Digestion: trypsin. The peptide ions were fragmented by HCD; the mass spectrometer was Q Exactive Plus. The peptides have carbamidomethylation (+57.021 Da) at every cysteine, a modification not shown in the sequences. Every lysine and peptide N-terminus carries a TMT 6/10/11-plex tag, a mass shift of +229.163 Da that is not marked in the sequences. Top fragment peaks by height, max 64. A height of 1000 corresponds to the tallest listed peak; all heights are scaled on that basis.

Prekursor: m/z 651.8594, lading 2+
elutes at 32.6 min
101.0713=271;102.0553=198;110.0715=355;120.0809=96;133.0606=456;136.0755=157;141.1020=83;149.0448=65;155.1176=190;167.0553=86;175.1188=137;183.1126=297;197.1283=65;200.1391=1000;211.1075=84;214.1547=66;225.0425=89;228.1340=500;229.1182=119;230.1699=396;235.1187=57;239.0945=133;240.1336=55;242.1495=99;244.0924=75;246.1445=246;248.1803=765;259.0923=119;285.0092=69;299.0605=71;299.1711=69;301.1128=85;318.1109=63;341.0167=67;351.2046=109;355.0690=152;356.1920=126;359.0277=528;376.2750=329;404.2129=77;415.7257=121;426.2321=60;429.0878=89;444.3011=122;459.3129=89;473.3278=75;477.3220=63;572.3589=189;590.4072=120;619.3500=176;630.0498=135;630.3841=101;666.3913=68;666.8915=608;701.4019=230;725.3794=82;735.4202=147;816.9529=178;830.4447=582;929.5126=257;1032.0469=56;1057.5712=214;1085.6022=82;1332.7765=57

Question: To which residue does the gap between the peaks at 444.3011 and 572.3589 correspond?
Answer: Gap 128.0578: glutamine (Q), residue mass 128.0586.

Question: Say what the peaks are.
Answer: y1+ (133.0606), y2+ (246.1445), b2+ (444.3011), b3+ (572.3589), b4+ (701.4019), b5+ (830.4447), b6+ (929.5126), b7+ (1057.5712), y2-H2O+ (228.1340), y2-NH3+ (229.1182), y3-H2O+ (356.1920), Imm-Q (101.0713), Imm-E (102.0553), whole tag (230.1699)

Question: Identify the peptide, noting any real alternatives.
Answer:
1. TLQEEVQLN, probability 0.99

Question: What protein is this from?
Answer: Motility protein A (DQK91_13270, A0A6P1ZEQ7), residues 208 to 216.

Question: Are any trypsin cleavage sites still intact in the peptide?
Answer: Zero missed sites.

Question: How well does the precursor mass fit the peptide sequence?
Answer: With a calculated m/z of 651.8588, the error comes to +1.0 ppm.